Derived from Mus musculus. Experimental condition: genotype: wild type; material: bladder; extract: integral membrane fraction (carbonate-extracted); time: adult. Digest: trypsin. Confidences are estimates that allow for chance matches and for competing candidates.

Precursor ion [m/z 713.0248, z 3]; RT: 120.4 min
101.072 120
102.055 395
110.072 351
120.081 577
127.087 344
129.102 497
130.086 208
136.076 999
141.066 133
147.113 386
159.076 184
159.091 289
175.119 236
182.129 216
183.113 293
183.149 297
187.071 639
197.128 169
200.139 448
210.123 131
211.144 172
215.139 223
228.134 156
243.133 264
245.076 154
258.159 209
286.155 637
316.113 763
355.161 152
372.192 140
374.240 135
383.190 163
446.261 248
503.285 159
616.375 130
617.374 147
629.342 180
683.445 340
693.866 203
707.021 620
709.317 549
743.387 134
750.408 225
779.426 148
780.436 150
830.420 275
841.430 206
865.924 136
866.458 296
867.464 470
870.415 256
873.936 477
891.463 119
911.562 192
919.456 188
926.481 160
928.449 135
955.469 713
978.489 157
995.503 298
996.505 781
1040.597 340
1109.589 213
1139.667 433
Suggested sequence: QVYSC(cam)LEGLREQLDGLEK - fairly high
Modifications: carbamidomethylation on C5
Elemental formula: C91H149N25O32S
Error: +0.2 ppm
Matched intensity: 33%
Bond coverage: 8 of 17
Protein: Mitochondrial potassium channel (Ccdc51, Q3URS9)
Residues: 307-324
Taxon: Mus musculus
Matched peaks:
101.072 120 a(1)
102.055 395 imm. E
110.072 351 n/a
120.081 577 n/a
127.087 344 n/a
129.102 497 y(1)-H2O
130.086 208 y(1)-NH3
136.076 999 imm. Y
141.066 133 n/a
147.113 386 y(1)
159.076 184 n/a
159.091 289 n/a
175.119 236 n/a
182.129 216 n/a
183.113 293 n/a
183.149 297 n/a
187.071 639 n/a
197.128 169 n/a
200.139 448 a(2)
210.123 131 b(2)-H2O
211.144 172 n/a
215.139 223 n/a
228.134 156 b(2)
243.133 264 n/a
245.076 154 n/a
258.159 209 n/a
286.155 637 n/a
316.113 763 n/a
355.161 152 n/a
372.192 140 n/a
374.240 135 n/a
383.190 163 n/a
446.261 248 y(4)
503.285 159 n/a
616.375 130 n/a
617.374 147 n/a
629.342 180 y(11)^2
683.445 340 n/a
693.866 203 y(12)^2
707.021 620 p-H2O^3
709.317 549 n/a
743.387 134 n/a
750.408 225 y(13)^2
779.426 148 n/a
780.436 150 n/a
830.420 275 y(14)^2
841.430 206 n/a
865.924 136 n/a
866.458 296 n/a
867.464 470 n/a
870.415 256 n/a
873.936 477 y(15)^2
891.463 119 n/a
911.562 192 n/a
919.456 188 n/a
926.481 160 n/a
928.449 135 n/a
955.469 713 y(16)^2
978.489 157 n/a
995.503 298 n/a
996.505 781 n/a
1040.597 340 n/a
1109.589 213 n/a
1139.667 433 n/a
Further peaks fit a co-eluting peptide: ADEIESYLENLK (2+, m/z 712.35): b(2) 187.071, b(3) 316.113, y(3) 374.240, y(4) 503.285, y(6) 779.426, y(7) 866.458, y(8) 995.503